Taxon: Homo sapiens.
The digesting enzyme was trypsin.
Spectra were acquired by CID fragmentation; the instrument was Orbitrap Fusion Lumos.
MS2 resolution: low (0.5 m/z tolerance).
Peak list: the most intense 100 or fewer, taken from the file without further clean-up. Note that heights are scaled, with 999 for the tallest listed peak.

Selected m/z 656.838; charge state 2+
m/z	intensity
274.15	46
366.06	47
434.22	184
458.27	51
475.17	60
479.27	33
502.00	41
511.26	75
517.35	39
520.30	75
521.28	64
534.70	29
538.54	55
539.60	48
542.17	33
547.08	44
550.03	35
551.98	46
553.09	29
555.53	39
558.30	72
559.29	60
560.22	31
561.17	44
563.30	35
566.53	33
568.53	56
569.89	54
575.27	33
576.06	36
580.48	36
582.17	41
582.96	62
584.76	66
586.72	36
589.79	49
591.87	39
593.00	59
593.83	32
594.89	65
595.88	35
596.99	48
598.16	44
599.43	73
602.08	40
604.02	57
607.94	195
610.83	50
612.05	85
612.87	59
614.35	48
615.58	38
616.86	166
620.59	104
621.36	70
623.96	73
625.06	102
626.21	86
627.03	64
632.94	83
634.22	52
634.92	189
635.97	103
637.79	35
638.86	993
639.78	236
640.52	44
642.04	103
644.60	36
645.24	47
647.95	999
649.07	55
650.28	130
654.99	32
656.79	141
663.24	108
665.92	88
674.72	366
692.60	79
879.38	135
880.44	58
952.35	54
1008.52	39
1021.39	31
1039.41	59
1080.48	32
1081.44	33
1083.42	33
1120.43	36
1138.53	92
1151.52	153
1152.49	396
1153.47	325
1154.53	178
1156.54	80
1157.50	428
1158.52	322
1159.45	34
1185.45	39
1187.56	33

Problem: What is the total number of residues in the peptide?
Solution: 9 residues long.

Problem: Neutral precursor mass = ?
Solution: By the relation M = (m/z − 1.00728) × 2, M is 1311.661 Da.

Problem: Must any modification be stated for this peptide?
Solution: Yes: a TMTpro tag on the N-terminus.

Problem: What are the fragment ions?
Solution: y2 = 274.15, b1 = 434.22, y4 = 475.17, b2 = 521.28, y5-H2O = 558.30, parent-H2O(2+) = 647.95, b3 = 650.28, y6 = 663.24, y8 = 879.38, y8 isotope = 880.44, b6 = 952.35, b7-H2O = 1021.39, b7 = 1039.41, b8-H2O = 1120.43, b8 = 1138.53

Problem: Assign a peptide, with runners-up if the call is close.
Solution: [TMTpro]-ESESTNSVR
Reliability: almost certain, 99%

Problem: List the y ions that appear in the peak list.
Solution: y2, y4, y6 and y8.

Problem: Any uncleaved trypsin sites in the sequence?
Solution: None were missed.